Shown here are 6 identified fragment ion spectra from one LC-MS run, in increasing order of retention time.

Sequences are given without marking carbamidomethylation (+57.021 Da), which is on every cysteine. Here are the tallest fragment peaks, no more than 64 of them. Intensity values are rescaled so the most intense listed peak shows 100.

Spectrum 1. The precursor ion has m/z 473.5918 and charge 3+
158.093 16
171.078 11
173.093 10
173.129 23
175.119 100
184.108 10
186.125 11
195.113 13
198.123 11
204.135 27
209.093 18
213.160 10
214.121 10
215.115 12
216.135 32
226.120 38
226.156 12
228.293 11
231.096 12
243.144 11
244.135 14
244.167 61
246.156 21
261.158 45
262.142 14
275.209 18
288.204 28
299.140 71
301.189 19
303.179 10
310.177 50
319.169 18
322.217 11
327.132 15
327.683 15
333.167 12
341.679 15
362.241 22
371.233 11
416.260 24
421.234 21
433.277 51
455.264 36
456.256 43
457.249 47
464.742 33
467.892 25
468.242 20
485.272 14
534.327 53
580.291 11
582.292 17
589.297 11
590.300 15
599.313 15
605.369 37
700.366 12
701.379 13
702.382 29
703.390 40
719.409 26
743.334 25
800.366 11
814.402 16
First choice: KLENNTNATASKK
Confidence: firm
Error: +0.7 ppm
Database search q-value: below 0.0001
Assignments:
- y(2), 275.21
- y(3), 362.24
- y(4), 433.28
- y(5), 534.33
- y(6), 605.37
- y(6)(2+), 303.18
- y(7), 719.41
- y(11)(2+), 589.30
- b(3), 371.23
- b(4), 485.27
- b(4)(2+), 243.14
- b(5), 599.31
- b(6), 700.37
- b(7), 814.40
- y(4)-NH3, 416.26
- y(7)-NH3, 702.38
- y(11)-H2O(2+), 580.29
- b(4)-NH3, 468.24
- b(5)-NH3, 582.29
- b(6)-H2O(2+), 341.68

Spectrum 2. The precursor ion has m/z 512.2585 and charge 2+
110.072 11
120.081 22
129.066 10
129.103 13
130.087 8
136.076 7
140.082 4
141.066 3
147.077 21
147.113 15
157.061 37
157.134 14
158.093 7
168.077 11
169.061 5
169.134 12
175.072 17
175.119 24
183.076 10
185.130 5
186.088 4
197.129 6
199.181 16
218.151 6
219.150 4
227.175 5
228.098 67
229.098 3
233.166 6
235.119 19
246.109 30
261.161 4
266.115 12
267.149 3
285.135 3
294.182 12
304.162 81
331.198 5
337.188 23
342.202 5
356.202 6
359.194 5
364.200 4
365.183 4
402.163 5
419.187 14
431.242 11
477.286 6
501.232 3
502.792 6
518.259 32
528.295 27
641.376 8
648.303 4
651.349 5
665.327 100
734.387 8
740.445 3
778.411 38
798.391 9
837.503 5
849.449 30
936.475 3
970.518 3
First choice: SSALFVDER
Confidence: firm
Error: -0.8 ppm
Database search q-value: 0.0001
Assignments:
- y(1), 175.12
- y(2), 304.16
- y(3), 419.19
- y(4), 518.26
- y(5), 665.33
- y(6), 778.41
- y(7), 849.45
- y(8), 936.48
- b(2), 175.07
- b(3), 246.11
- b(4), 359.19
- y(1)-NH3, 158.09
- y(3)-NH3, 402.16
- y(4)-NH3, 501.23
- y(5)-NH3, 648.30
- b(2)-H2O, 157.06
- b(3)-H2O, 228.10
- a(2), 147.08
- a(4), 331.20
- AL-CO internal, 157.13
- AL internal, 185.13
- LF-CO internal, 233.17
- LF internal, 261.16
- imm(F), 120.08

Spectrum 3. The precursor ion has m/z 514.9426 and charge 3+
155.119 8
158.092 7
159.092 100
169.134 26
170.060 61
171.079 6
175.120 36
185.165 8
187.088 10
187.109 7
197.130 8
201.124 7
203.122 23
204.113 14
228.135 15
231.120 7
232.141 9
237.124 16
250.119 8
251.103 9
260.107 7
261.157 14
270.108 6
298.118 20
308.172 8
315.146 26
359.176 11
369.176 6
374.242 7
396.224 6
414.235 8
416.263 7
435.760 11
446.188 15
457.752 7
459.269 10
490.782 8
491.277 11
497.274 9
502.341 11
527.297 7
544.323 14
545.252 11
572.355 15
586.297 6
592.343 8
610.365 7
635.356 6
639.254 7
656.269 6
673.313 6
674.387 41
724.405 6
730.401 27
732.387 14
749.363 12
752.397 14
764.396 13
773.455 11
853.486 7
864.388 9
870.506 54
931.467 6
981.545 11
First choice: WQMVQPVGDKLNK
Confidence: firm
Error: +2.3 ppm
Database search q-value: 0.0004
Assignments:
- y(2), 261.16
- y(3), 374.24
- y(4), 502.34
- y(6), 674.39
- y(7), 773.46
- y(8), 870.51
- y(8)(2+), 435.76
- b(2), 315.15
- b(3), 446.19
- b(4), 545.25
- b(5), 673.31
- y(8)-NH3, 853.49
- y(9)-NH3, 981.55
- y(9)-H2O(2+), 490.78
- y(9)-NH3(2+), 491.28
- b(2)-NH3, 298.12
- QMV internal, 359.18
- PVGD internal, 369.18
- GDKL internal, 414.24
- PVGDK internal, 497.27
- imm(W), 159.09

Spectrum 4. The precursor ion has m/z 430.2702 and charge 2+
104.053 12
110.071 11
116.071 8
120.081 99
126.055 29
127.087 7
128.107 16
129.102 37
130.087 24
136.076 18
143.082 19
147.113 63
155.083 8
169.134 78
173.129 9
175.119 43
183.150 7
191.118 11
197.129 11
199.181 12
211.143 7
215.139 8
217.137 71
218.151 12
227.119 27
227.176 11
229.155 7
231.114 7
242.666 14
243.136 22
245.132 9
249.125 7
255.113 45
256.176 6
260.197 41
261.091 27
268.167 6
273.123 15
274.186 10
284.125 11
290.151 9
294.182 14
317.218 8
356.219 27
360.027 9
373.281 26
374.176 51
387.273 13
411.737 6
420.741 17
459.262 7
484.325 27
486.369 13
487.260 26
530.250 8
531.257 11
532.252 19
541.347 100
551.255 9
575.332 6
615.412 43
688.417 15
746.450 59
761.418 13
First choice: IMEILIK
Confidence: firm
Error: +1.1 ppm
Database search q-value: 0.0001
Assignments:
- y(1), 147.11
- y(2), 260.20
- y(3), 373.28
- y(4), 486.37
- y(5), 615.41
- y(6), 746.45
- b(2), 245.13
- b(3), 374.18
- b(4), 487.26
- y(1)-H2O, 129.10
- y(1)-NH3, 130.09
- b(2)-H2O, 227.12
- a(2), 217.14
- a(4), 459.26
- EIL internal, 356.22
- imm(M), 104.05

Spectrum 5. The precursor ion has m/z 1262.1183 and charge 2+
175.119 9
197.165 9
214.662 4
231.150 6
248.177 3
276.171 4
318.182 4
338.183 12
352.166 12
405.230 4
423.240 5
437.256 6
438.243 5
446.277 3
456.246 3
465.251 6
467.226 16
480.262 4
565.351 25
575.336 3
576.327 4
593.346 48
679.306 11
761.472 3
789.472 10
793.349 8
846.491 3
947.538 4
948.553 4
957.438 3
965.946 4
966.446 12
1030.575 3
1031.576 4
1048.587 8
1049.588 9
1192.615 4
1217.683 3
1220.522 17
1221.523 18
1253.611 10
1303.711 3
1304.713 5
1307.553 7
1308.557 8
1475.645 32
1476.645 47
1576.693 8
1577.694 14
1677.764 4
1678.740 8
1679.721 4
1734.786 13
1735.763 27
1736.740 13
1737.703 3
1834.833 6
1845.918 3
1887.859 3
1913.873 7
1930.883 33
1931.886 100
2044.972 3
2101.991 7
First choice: KFFGLPVGTTPASPSNENPDEYR
Confidence: firm
Error: +5.7 ppm
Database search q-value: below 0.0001
Assignments:
- y(1), 175.12
- y(2), 338.18
- y(3), 467.23
- y(5), 679.31
- y(6), 793.35
- y(10), 1220.52
- y(11), 1307.55
- y(13), 1475.65
- y(14), 1576.69
- y(18), 1930.88
- y(18)(2+), 965.95
- b(2), 276.17
- b(3), 423.24
- b(4), 480.26
- b(5), 593.35
- b(7), 789.47
- b(8), 846.49
- b(9), 947.54
- b(10), 1048.59
- b(13), 1303.71
- y(18)-NH3, 1913.87
- y(18)-NH3(2+), 957.44
- b(3)-H2O, 405.23
- b(5)-H2O, 575.34
- b(10)-H2O, 1030.58
- a(2), 248.18
- a(5), 565.35
- a(7), 761.47
- precursor-NH3(2+), 1253.61
- FGL internal, 318.18
- FFG internal, 352.17
- PVGTT internal, 456.25
- FFGL internal, 465.25
- b(10)-H2O isotope, 1031.58
- b(10) isotope, 1049.59
- y(10) isotope, 1221.52
- b(13) isotope, 1304.71
- y(11) isotope, 1308.56
- y(13) isotope, 1476.65
- y(14) isotope, 1577.69

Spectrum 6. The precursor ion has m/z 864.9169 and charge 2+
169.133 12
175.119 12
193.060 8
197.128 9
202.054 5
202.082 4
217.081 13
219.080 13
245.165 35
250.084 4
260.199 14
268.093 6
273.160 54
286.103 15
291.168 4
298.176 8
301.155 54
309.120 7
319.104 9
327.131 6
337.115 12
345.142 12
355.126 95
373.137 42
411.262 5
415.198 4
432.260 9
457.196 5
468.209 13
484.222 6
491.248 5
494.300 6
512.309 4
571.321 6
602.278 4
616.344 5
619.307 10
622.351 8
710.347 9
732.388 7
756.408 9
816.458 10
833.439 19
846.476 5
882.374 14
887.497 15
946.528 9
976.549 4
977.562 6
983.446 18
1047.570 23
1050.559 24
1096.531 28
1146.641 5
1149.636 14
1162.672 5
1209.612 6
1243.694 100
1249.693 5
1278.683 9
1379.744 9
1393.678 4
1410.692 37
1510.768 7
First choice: AM(ox)MTEVYASIQDVVR
Confidence: good
Error: -1.7 ppm
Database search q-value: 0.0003
Assignments:
- y(1), 175.12
- y(5), 616.34
- y(7), 816.46
- y(8), 887.50
- y(9), 1050.56
- y(10), 1149.64
- y(11), 1278.68
- y(13), 1510.77
- b(2), 219.08

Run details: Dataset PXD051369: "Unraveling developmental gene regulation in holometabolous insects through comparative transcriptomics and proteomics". Derived from Bombyx mori. Sample conditions: material: whole animal; time: pupa, day 3 post-pupation; stage: pupa. The proteins underwent trypsin digestion. Setup: Orbitrap Exploris 480, HCD.